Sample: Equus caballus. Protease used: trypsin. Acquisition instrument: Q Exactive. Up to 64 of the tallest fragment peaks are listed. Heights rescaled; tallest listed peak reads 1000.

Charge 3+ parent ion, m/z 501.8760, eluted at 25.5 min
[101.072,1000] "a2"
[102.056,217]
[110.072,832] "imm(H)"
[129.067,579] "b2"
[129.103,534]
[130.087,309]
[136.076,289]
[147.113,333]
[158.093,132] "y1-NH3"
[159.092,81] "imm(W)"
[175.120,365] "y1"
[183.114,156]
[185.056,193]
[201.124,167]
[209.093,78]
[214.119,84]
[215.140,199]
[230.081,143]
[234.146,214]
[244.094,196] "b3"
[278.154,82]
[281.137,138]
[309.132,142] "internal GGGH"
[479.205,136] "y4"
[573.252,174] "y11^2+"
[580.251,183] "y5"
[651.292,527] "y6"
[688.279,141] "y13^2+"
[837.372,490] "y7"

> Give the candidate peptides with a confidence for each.
GADDGGGHWATSGC[Carbamidomethyl]R
Certainty: 99%

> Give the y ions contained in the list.
y1, y4, y5, y6, y7, y11 and y13.